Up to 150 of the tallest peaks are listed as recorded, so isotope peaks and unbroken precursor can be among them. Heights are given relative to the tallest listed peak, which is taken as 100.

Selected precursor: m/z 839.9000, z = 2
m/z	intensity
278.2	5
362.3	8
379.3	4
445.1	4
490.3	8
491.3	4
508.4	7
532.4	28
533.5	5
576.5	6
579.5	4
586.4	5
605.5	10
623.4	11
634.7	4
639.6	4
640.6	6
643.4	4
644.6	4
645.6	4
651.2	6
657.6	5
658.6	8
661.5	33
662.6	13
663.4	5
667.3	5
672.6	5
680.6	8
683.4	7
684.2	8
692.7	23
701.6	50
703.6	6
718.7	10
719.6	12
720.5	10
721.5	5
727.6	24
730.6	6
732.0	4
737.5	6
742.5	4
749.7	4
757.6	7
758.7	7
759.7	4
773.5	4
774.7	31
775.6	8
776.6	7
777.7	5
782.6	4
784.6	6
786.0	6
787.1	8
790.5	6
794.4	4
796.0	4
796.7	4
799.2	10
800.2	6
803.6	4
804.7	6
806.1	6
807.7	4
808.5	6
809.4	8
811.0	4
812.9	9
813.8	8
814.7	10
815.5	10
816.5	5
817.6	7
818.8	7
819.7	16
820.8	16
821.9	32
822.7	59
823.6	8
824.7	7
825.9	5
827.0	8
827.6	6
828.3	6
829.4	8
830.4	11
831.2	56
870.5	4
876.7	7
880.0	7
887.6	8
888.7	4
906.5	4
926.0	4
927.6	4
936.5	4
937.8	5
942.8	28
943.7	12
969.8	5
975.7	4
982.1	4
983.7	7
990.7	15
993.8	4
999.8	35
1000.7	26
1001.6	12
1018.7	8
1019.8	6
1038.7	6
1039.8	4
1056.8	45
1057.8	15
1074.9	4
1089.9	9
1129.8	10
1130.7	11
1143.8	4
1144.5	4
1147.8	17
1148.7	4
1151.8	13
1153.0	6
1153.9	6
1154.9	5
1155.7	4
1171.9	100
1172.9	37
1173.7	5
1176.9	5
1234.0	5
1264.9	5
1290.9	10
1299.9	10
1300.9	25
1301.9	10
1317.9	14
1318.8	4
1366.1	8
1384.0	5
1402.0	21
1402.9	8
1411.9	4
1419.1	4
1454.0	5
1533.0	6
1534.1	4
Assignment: YNTEN[Deamidated]GGPALEGLTNK
ID confidence: 0.99
Could also be: none in contention
Error: +0.5 ppm
Matched intensity: 48%
Bond coverage: 11 of 15
Residues whose order the peaks leave open: Y1-N2, P8-A9, G12-L13, T14-N15
Assignments:
508.4 b_4
532.4 y_5
533.5 y_5+i
605.5 b_5-H2O
623.4 b_5
644.6 y_6-NH3
661.5 y_6
680.6 b_6
701.6 y_14^2
719.6 b_7-H2O
737.5 b_7
757.6 y_7-NH3
774.7 y_7
775.6 y_7+i
817.6 b_8-NH3
831.2 parent-H2O^2
887.6 b_9-H2O
942.8 y_9
943.7 y_9+i
990.7 a_10
999.8 y_10
1018.7 b_10
1019.8 b_10+i
1056.8 y_11
1057.8 y_11+i
1129.8 b_11-H2O
1130.7 b_11-NH3
1147.8 b_11
1148.7 b_11+i
1171.9 y_12
1172.9 y_12+i
1299.9 b_13-H2O
1300.9 y_13
1301.9 y_13+i
1317.9 b_13
1318.8 b_13+i
1384.0 y_14-H2O
1402.0 y_14
1402.9 y_14+i
1533.0 b_15
1534.1 b_15+i

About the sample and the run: The sample is from Selaginella moellendorffii. Sample details: run type: fraction series; material: green tissue; extract: native protein extract, size exclusion chromatography; fraction: SEC fraction 26. Protein cleavage by trypsin. Tandem mass spectra were obtained on Orbitrap Fusion Lumos. Fragment tolerance: 0.5 m/z.